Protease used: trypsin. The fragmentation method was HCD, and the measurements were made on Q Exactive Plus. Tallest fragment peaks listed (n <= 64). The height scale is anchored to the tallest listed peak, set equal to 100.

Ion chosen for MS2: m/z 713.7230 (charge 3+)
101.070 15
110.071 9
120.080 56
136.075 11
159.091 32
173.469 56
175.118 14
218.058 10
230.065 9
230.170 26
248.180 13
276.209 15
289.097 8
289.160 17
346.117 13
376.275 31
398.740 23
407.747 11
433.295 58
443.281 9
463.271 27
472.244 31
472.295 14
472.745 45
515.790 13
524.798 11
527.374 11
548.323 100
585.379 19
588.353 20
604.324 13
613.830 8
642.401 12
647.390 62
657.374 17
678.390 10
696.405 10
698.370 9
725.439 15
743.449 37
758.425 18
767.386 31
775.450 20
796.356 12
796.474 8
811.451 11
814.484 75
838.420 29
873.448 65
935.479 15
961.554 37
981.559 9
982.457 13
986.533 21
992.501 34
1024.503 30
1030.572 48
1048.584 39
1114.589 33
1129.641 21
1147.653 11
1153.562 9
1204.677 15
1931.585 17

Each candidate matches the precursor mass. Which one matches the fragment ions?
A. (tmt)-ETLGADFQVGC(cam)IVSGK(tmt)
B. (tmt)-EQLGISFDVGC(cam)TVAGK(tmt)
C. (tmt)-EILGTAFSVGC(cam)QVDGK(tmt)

C = (tmt)-EILGTAFSVGC(cam)QVDGK(tmt). Matched b and y ions by option: 4 for A, 3 for B and 16 for C.

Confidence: very strong
Peaks accounted for:
376.275 → y1
433.295 → y2
548.323 → y3
647.390 → y4
775.450 → y5
935.479 → y6
992.501 → y7
472.295 → b2
585.379 → b3
642.401 → b4
743.449 → b5
814.484 → b6
961.554 → b7
1048.584 → b8
1147.653 → b9
1204.677 → b10
758.425 → y5-NH3
725.439 → b5-H2O
796.474 → b6-H2O
1030.572 → b8-H2O
1129.641 → b9-H2O
218.058 → int. GC(cam)
289.097 → int. C(cam)Q
346.117 → int. GC(cam)Q
101.070 → immonium Q
120.080 → immonium F
230.170 → tag ion